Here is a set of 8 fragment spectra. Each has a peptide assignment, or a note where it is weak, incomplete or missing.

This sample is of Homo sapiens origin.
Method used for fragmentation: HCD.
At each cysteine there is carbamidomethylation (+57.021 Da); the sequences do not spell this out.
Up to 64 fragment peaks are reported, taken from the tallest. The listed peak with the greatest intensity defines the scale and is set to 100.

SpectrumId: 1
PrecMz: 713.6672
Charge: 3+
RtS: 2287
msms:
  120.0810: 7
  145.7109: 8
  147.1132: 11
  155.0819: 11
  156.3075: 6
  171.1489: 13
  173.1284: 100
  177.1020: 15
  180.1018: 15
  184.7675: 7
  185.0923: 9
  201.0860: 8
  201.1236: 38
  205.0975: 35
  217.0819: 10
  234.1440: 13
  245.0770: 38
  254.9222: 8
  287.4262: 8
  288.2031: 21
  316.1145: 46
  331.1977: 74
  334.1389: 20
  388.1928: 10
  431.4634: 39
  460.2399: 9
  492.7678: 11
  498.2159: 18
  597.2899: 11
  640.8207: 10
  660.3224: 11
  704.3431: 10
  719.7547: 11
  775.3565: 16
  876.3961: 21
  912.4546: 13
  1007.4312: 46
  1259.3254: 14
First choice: SLDEAVIM[+15.9949]TGVMTDEAEPSK
Conf.: high
Other possibilities: n/a
Bond coverage: 9 of 19
Peak annotations: a2+ = 173.13 | y3+ = 331.20 | y9+ = 1007.43 | internal DEA = 316.11 | internal DE = 245.08 | b2+ = 201.12 | y8+ = 876.40 | b5-H2O+ = 498.22 | y7+ = 775.36 | y2+ = 234.14 | y1+ = 147.11 | y6+ = 660.32 | b6-H2O+ = 597.29 | internal TD = 217.08 | y4+ = 460.24 | internal PS = 185.09 | internal EA = 201.09

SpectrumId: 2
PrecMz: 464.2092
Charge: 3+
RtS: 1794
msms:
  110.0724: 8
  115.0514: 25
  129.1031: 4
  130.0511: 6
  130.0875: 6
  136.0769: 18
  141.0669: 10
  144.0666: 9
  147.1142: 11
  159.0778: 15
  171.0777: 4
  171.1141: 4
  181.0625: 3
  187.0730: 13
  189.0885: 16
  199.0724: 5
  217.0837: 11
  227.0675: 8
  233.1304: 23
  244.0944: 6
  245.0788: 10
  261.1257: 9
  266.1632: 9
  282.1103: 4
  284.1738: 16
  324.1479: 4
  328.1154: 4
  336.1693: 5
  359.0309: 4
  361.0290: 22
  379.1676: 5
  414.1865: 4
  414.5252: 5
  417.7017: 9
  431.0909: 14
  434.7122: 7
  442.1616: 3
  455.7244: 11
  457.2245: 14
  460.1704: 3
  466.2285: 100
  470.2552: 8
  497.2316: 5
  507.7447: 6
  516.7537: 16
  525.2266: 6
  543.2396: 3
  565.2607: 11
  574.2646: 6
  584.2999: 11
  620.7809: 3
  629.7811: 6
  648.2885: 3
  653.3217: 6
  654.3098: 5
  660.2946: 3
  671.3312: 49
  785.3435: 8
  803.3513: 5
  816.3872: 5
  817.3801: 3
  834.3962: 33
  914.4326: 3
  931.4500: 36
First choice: GGEDTPYSNWHK
Conf.: very high
Other possibilities: n/a
Bond coverage: 10 of 11
Peak annotations: y7++ = 466.23 | y5+ = 671.33 | y7+ = 931.45 | y6+ = 834.40 | b2+ = 115.05 | internal PY-CO = 233.13 | Imm-Y = 136.08 | internal DT-CO = 189.09 | y2+ = 284.17 | y8++ = 516.75 | internal GE-CO = 159.08 | y7-H2O++ = 457.22 | internal GE = 187.07 | y9-H2O++ = 565.26 | internal DT = 217.08 | y1+ = 147.11 | y4+ = 584.30 | internal ED = 245.08 | y2-H2O+ = 266.16 | internal PY = 261.13 | y6++ = 417.70 | internal ED-H2O = 227.07 | y3+ = 470.26 | Imm-H = 110.07 | internal PYSNWH = 785.34 | b3+ = 244.09 | y5-H2O+ = 653.32 | y1-NH3+ = 130.09 | y9++ = 574.26 | y10-H2O++ = 629.78 | y8-H2O++ = 507.74 | internal SNWH = 525.23 | y6-H2O+ = 816.39 | y5++ = 336.17 | internal DT-H2O = 199.07 | y5-NH3+ = 654.31 | internal WH = 324.15 | y1-H2O+ = 129.10 | b5+ = 460.17 | b5-H2O+ = 442.16

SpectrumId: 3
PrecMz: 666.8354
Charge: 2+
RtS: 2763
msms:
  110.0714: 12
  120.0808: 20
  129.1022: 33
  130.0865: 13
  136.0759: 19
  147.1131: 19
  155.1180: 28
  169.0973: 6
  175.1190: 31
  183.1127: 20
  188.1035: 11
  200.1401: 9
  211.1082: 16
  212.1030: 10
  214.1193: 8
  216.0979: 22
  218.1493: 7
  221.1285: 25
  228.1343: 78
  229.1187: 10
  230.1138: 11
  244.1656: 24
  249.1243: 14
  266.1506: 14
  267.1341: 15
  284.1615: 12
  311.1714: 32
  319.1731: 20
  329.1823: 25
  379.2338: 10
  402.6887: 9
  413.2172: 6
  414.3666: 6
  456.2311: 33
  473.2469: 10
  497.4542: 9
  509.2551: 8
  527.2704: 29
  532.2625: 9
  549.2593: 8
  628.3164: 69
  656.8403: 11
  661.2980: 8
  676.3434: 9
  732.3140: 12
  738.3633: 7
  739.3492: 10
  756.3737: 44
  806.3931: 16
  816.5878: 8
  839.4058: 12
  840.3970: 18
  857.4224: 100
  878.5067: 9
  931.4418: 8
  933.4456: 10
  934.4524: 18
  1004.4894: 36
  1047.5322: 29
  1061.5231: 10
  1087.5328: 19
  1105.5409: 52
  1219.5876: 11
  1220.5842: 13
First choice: INTFTQTAHSGR
Conf.: very high
Other possibilities: n/a
Bond coverage: 10 of 11
Peak annotations: y8+ = 857.42 | b2+ = 228.13 | y6+ = 628.32 | y10+ = 1105.54 | y7+ = 756.37 | y9+ = 1004.49 | y4+ = 456.23 | b3-H2O+ = 311.17 | y1+ = 175.12 | y5+ = 527.27 | b3+ = 329.18 | internal TF-CO = 221.13 | internal NT = 216.10 | y3+ = 319.17 | Imm-F = 120.08 | y10-H2O+ = 1087.53 | y8-NH3+ = 840.40 | b2-NH3+ = 211.11 | internal TF = 249.12 | y11+ isotope = 1220.58 | Imm-H = 110.07 | y8-H2O+ = 839.41 | internal TQ = 230.11 | y11+ = 1219.59 | internal NT-CO = 188.10 | y7-NH3+ = 739.35 | internal TQ-H2O = 212.10 | a2+ = 200.14 | y5-H2O+ = 509.26 | y7-H2O+ = 738.36

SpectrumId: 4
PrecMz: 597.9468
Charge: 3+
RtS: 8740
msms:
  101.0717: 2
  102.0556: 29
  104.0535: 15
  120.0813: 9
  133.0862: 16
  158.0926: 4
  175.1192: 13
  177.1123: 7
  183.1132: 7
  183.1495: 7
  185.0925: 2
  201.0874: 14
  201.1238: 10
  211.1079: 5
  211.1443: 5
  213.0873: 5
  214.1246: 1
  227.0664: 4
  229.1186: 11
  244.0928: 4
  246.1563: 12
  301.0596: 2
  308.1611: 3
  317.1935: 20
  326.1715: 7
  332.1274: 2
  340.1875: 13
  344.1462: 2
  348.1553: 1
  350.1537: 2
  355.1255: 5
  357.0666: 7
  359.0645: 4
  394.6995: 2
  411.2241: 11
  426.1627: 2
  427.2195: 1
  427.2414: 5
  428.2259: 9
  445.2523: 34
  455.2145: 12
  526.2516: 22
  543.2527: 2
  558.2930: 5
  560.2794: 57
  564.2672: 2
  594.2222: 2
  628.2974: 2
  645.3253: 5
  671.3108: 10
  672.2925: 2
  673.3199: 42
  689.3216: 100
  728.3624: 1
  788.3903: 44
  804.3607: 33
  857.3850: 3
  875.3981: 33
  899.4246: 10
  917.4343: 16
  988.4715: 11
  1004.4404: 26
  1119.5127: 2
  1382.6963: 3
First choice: DPLEAFMAEVEDQAAR
Conf.: very high
Other possibilities: n/a
Bond coverage: 14 of 15
Peak annotations: y6+ = 689.32 | y5+ = 560.28 | y7+ = 788.39 | b6+ = 673.32 | y4+ = 445.25 | b8+ = 875.40 | b7+ = 804.36 | Imm-E = 102.06 | b9+ = 1004.44 | b5+ = 526.25 | y3+ = 317.19 | y8+ = 917.43 | Imm-M = 104.05 | internal EA = 201.09 | internal PLE = 340.19 | y1+ = 175.12 | b4+ = 455.21 | y2+ = 246.16 | internal PLEA = 411.22 | internal EV = 229.12 | y9+ = 988.47 | y6-H2O+ = 671.31 | internal EV-CO = 201.12 | y8-H2O+ = 899.42 | Imm-F = 120.08 | y4-NH3+ = 428.23 | b3+ = 326.17 | internal PL-CO = 183.15 | internal EV-H2O = 211.11 | internal PLEAF = 558.29 | internal PL = 211.14 | a6+ = 645.33 | b2+ = 213.09 | y4-H2O+ = 427.24 | internal DQ = 244.09 | y1-NH3+ = 158.09 | b3-H2O+ = 308.16 | b8-H2O+ = 857.39 | internal AFM = 350.15 | a2+ = 185.09 | y6-NH3+ = 672.29 | Imm-Q = 101.07 | y7++ = 394.70 | internal VED = 344.15 | internal MAE = 332.13 | y10+ = 1119.51 | y5-NH3+ = 543.25 | internal EAF = 348.16 | a4+ = 427.22

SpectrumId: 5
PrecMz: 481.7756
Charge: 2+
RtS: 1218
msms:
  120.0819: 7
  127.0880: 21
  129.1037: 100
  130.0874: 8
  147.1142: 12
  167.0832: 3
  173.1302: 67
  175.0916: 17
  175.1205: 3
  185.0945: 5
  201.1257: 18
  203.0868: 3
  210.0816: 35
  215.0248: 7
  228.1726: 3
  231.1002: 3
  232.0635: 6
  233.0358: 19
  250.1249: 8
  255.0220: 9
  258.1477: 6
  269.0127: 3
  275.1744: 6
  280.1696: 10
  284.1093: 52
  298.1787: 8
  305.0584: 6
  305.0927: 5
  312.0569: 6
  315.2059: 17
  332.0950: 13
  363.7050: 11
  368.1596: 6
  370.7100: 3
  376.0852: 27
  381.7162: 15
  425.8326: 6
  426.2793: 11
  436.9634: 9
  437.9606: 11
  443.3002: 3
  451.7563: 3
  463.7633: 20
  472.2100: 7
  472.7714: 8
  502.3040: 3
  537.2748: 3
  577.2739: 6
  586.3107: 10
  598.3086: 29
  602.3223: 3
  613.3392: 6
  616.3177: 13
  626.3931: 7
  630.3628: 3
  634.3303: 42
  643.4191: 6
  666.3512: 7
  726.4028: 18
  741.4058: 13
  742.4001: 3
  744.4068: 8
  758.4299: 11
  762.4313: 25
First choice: Q[+0.9840]AKPPRHK
Conf.: very low
Other possibilities: QAKPPRHK isolated at M+1 (very low)
Deamidation and a 13C precursor both add about 1 Da.
Peak annotations (top candidate): y1-H2O+ = 129.10 | y1+ = 147.11 | y1-NH3+ = 130.09 | parent-H2O++ = 472.77

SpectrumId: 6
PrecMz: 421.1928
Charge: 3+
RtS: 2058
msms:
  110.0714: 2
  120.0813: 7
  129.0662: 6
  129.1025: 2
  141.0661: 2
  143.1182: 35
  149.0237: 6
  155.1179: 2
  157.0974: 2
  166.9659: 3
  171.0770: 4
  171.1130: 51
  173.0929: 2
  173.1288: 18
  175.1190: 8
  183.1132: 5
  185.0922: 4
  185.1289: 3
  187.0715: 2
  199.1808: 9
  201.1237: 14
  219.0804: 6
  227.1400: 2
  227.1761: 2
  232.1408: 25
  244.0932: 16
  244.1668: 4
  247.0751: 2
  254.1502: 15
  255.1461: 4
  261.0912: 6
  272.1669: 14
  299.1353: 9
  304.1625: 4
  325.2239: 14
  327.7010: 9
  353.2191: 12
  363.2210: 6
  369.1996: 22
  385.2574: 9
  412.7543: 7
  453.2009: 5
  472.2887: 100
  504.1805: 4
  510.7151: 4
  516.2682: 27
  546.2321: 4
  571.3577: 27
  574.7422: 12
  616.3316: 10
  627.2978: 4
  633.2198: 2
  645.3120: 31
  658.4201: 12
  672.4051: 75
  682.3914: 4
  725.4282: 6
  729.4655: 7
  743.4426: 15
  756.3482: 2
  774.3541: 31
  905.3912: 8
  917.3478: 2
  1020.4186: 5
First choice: LGADMEEFHGR
Conf.: very high
Other possibilities: n/a
Bond coverage: 10 of 10
Peak annotations: b2+ = 171.11 | a2+ = 143.12 | y5+ = 645.31 | y6+ = 774.35 | y4+ = 516.27 | y2+ = 232.14 | y3+ = 369.20 | internal GAD = 244.09 | y10++ = 574.74 | y1+ = 175.12 | y7+ = 905.39 | Imm-F = 120.08 | y8+ = 1020.42 | y7++ = 453.20 | y8++ = 510.72 | y9++ = 546.23 | y5-H2O+ = 627.30 | Imm-H = 110.07 | y6-H2O+ = 756.35

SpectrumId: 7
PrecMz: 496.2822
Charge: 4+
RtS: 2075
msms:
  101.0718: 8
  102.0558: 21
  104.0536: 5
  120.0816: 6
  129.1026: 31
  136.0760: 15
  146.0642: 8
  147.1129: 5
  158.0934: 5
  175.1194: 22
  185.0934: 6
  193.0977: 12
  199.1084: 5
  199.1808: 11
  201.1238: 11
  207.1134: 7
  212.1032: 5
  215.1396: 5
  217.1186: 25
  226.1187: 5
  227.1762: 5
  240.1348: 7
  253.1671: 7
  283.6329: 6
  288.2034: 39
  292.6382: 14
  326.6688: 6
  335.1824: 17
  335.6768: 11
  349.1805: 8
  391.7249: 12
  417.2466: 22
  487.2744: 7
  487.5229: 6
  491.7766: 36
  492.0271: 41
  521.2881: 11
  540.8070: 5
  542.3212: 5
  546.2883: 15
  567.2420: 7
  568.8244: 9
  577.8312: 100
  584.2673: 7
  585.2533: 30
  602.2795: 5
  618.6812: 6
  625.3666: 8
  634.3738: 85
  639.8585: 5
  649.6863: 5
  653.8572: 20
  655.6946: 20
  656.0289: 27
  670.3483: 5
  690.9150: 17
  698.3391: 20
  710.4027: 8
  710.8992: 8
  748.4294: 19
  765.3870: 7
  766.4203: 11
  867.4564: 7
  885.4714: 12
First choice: QTEKDILLRPELEELR
Conf.: very high
Other possibilities: n/a
Bond coverage: 11 of 15
Peak annotations: y9++ = 577.83 | y10++ = 634.37 | parent-NH3++++ = 492.03 | y2+ = 288.20 | parent-H2O++++ = 491.78 | b5-NH3+ = 585.25 | y3+ = 417.25 | y1+ = 175.12 | Imm-E = 102.06 | b11-NH3++ = 653.86 | b6-NH3+ = 698.34 | y12++ = 748.43 | y11++ = 690.92 | y4+ = 546.29 | b5-H2O++ = 292.64 | y7+ = 885.47 | y8++ = 521.29 | internal IL-CO = 199.18 | y9-H2O++ = 568.82 | b6-H2O++ = 349.18 | b12-NH3++ isotope = 710.90 | y10-H2O++ = 625.37 | b12-NH3++ = 710.40 | a1+ = 101.07 | b5-H2O+ = 584.27 | y7-H2O+ = 867.46 | y15+++ = 618.68 | y1-NH3+ = 158.09 | b9-NH3++ = 540.81 | internal IL = 227.18 | b5+ = 602.28 | b2-H2O+ = 212.10

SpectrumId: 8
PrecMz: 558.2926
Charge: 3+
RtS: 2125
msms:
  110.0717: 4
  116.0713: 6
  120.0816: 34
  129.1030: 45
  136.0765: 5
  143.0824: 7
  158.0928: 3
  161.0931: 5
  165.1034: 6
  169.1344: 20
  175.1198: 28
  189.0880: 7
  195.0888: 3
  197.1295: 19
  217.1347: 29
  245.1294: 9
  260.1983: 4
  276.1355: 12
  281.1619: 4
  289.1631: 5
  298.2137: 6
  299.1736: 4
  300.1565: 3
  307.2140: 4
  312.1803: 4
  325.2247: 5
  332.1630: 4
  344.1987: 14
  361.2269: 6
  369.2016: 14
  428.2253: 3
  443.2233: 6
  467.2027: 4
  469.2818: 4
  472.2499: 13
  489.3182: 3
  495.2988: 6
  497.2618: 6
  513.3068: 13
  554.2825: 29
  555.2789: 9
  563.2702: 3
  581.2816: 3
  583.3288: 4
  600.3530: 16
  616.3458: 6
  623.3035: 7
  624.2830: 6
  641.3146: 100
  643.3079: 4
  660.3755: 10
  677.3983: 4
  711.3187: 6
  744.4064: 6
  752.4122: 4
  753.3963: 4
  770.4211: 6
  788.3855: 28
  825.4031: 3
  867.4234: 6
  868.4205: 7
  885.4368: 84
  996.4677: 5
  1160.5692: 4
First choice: STKPVFQPFSGQGHR
Conf.: very high
Other possibilities: n/a
Bond coverage: 11 of 14
Peak annotations: y6+ = 641.31 | y8+ = 885.44 | Imm-F = 120.08 | internal PF-CO = 217.13 | y5+ = 554.28 | y7+ = 788.39 | y1+ = 175.12 | internal PV-CO = 169.13 | internal PV = 197.13 | y3+ = 369.20 | internal PVF = 344.20 | b5+ = 513.31 | internal FQ = 276.14 | b6+ = 660.38 | internal PF = 245.13 | b2+ = 189.09 | y6-H2O+ = 623.30 | y8-H2O+ = 867.42 | b5-H2O+ = 495.30 | y6-NH3+ = 624.28 | b7-H2O+ = 770.42 | y4+ = 497.26 | y8++ = 443.22 | a2+ = 161.09 | internal KPV = 325.22 | y9-NH3+ = 996.47 | internal PFS = 332.16 | y2+ = 312.18 | b3-H2O+ = 299.17 | y10+ = 1160.57 | Imm-H = 110.07 | b3-NH3+ = 300.16 | y1-NH3+ = 158.09 | internal GH = 195.09